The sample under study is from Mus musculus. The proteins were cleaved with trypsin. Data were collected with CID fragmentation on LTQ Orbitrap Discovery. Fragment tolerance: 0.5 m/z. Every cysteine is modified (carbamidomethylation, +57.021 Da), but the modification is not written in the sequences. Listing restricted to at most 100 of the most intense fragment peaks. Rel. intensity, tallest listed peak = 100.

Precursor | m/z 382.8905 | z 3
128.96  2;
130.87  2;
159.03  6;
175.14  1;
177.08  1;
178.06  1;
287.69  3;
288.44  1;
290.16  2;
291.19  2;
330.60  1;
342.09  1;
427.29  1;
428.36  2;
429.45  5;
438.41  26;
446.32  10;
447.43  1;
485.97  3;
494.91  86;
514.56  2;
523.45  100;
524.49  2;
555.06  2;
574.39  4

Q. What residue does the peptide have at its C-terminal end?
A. The residue is arginine (R).

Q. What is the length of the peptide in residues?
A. Residues: 11.

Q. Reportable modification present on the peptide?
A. No modification to report.

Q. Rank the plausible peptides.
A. TGLDSVKSALR
Est. probability: 99%

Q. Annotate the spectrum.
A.
y4: 446.32
y5: 574.39
y8(2+): 438.41
y9(2+): 494.91
y10(2+): 523.45
b2: 159.03
y4-18: 428.36
y9-18(2+): 485.97
y4 isotope: 447.43

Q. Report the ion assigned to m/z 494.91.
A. Assignment for m/z 494.91: y9(2+), i.e. the last 9 residues (LDSVKSALR), charge 2+.

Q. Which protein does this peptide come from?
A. Ryanodine receptor 2 (Ryr2, E9Q401), residues 3047 to 3057.

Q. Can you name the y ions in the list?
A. y4, y5, y8, y9 and y10.

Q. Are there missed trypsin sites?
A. 1 left uncut: after K7.